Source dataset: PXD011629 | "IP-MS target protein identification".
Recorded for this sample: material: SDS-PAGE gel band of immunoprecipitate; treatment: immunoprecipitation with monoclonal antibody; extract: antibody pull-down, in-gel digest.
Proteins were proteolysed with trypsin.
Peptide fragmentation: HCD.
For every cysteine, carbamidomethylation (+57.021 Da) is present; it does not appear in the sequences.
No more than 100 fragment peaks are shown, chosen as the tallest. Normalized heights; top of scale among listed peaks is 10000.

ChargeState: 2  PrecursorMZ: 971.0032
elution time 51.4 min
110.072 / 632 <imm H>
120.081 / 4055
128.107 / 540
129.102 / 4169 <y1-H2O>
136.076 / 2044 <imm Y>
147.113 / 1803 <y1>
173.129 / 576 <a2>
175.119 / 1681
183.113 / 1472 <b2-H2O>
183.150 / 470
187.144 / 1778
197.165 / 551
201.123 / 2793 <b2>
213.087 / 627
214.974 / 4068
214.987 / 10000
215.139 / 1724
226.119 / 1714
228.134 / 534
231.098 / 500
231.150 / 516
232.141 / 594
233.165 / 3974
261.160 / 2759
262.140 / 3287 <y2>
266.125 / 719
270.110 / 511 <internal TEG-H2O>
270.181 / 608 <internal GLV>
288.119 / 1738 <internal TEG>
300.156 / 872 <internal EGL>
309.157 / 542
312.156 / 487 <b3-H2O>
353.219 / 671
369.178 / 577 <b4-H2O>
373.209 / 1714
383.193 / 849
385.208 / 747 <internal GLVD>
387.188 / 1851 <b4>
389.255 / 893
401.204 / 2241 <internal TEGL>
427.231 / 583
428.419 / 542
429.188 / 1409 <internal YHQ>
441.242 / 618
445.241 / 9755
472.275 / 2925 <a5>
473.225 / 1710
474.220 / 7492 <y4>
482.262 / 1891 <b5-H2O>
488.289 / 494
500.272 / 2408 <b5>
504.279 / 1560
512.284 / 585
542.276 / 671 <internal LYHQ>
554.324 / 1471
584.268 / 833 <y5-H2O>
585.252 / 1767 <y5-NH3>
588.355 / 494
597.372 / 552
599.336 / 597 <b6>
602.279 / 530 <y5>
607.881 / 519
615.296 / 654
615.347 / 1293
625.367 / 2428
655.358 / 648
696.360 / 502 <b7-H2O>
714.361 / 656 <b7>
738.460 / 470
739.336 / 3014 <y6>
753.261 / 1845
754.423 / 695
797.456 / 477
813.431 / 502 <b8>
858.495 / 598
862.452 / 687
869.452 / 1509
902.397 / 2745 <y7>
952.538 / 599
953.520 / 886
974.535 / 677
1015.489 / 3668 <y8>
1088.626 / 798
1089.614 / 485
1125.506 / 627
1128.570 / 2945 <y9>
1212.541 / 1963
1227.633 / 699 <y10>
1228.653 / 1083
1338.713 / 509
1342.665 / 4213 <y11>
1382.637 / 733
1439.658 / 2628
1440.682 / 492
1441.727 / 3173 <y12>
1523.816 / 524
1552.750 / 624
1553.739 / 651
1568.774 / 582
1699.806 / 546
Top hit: VTEGLVDVILYHQPDDK (confidence 99%)
Modified residues: none
Matched intensity: 45%
Backbone bonds with an ion: 13 of 16
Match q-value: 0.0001
Protein: Heterogeneous nuclear ribonucleoprotein R (HNRNPR, O43390)
Position in protein: 269-285
Protein's organism: Homo sapiens
Precursor neutral mass: 1939.992 Da